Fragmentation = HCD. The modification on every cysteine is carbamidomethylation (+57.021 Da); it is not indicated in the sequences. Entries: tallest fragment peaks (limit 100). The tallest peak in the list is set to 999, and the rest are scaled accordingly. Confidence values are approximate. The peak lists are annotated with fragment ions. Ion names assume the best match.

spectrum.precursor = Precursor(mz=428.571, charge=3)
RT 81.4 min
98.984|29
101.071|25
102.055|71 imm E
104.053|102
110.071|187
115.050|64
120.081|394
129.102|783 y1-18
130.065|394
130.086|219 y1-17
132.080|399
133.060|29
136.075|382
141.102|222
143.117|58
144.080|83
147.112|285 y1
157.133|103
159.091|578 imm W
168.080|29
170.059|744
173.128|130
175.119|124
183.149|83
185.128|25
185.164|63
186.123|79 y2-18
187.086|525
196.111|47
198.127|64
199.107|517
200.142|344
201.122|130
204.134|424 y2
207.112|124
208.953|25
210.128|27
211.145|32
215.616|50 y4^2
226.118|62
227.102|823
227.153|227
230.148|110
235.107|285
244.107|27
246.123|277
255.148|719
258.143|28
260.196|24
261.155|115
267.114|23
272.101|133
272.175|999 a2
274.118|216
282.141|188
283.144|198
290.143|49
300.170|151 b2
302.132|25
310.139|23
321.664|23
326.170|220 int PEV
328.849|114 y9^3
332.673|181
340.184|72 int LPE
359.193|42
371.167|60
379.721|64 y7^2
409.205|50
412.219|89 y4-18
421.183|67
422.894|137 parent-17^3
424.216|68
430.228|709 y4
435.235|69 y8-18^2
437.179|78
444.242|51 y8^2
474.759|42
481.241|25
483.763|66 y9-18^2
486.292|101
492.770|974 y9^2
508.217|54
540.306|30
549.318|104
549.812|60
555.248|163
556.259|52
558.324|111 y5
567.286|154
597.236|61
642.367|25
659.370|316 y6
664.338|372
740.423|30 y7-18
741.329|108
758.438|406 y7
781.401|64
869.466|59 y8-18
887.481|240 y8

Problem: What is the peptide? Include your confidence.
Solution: WLPEVTKPEGK
Reliability: 99%